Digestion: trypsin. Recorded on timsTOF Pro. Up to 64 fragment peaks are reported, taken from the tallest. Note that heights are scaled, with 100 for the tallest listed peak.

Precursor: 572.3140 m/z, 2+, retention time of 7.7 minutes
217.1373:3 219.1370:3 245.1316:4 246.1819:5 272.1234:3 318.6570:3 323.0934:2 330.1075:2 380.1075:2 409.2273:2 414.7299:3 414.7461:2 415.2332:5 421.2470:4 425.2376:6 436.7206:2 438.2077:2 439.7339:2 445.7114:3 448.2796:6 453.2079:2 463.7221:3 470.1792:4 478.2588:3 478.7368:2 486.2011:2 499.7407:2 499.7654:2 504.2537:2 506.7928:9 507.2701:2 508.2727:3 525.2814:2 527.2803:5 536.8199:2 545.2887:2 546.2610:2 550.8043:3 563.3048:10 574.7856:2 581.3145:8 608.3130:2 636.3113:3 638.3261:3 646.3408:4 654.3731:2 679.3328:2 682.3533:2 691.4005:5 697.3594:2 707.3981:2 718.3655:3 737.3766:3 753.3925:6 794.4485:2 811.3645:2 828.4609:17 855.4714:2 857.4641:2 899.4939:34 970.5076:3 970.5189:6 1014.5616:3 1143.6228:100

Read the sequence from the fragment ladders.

The 2+ precursor at m/z 572.3140 corresponds to a neutral mass of 1142.613 Da.

y ladder from the C-terminus, baseline water + proton = 19.018:
y2 246.1819: +227.1641 = maybe K + V; order not shown
y4 448.2796: +202.0977 = a mass that would fit T + T
y5 563.3048: +115.0252 = D
y6 691.4005: +128.0957 = K
y7 828.4609: +137.0604 = H
y8 899.4939: +71.0330 = A
The gap from the last y ion to the whole peptide (MH+) is 244.13, which corresponds to maybe F + P, or L/I + M; order not shown

Together the steps give [244.13 Da]AHKD[202.0977 Da][227.1641 Da], with each open stretch written as its mass.

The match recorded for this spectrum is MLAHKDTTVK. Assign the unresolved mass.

The gap of 244.13 is ML, calculated 244.125.
The gap of 202.0977 is TT, calculated 202.095.
The gap of 227.1641 is VK, calculated 227.163.
The whole peptide comes to 1142.612 Da, against 1142.613 measured.

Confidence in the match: almost certain, 99%
Labelled peaks:
mz,ion
246.18,y2 +VK
448.28,y4 +TT
563.30,y5 +D
691.40,y6 +K
828.46,y7 +H
414.73,y7²⁺
899.49,y8 +A
506.79,y9²⁺ +L
245.13,b2 +ML
545.29,y5-H2O
217.14,a2
1143.62,parent